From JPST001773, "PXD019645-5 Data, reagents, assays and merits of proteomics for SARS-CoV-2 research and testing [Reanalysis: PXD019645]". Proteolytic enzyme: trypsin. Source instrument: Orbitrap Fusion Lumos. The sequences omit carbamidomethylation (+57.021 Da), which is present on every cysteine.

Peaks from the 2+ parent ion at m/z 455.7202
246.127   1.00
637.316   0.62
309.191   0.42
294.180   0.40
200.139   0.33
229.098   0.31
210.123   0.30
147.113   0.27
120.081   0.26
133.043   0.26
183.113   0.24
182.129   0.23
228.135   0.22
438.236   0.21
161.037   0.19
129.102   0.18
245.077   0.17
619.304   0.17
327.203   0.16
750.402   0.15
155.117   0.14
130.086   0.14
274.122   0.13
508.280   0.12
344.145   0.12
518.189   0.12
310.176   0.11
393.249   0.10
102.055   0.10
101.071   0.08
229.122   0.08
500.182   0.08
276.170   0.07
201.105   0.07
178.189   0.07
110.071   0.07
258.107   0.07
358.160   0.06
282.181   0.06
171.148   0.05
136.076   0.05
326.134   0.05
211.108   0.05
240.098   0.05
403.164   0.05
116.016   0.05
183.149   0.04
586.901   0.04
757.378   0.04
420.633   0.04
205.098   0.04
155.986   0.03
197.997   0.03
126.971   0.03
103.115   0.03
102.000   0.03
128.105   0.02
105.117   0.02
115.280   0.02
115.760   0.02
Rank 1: CIEDVFK
How sure: 0.99
Molecular formula: C40H63N9O13S
Monoisotopic mass: 909.4266 Da
Matched intensity: 53%
Backbone bonds with an ion: 6 of 6
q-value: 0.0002
Neutral mass: 909.426 Da
Stretches of unproven order: none
Fragment annotation: y1 +K 147.113, y2 +F 294.180, y3 +V 393.249, y4 +D 508.280, y5 +E 637.316, y6 +I 750.402, b2 +CI 274.122, b3 +E 403.164, b4 +D 518.189, y1-H2O 129.102, y1-NH3 130.086, y2-H2O 276.170, y5-H2O 619.304, b4-H2O 500.182, a1 133.043, a2 246.127, ED internal 245.077, EDV-H2O internal 326.134, EDV internal 344.145, IED internal 358.160, Imm-E 102.055, Imm-F 120.081